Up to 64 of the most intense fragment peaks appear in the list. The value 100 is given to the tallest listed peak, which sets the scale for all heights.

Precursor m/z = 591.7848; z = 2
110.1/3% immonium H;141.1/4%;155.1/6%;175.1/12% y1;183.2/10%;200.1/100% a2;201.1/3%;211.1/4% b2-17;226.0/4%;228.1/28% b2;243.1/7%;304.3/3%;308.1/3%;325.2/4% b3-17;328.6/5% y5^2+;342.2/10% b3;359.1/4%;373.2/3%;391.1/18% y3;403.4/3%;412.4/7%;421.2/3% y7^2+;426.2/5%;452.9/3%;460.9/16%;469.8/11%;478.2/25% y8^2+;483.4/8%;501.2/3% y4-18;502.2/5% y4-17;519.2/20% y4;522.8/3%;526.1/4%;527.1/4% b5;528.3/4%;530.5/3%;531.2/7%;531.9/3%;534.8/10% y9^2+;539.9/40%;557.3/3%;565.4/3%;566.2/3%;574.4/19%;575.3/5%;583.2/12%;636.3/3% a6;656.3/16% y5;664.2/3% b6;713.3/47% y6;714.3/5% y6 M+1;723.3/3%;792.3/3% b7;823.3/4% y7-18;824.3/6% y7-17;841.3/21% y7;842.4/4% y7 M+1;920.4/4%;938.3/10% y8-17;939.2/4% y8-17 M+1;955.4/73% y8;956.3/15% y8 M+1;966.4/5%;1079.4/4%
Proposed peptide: NINQGHQSER (prob. 0.99)
Modified residues: none; Elemental formula: C46H75N19O18; Share of listed intensity explained: 68%; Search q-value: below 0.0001

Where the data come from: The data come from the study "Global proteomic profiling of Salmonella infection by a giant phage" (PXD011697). The sample was prepared from Salmonella phage SPN3US. The sample: material: cells; medium: M9CA medium with glucose. Digestion was done with trypsin. Run on Orbitrap Fusion Lumos. Fragment m/z values are accurate only to about 0.5.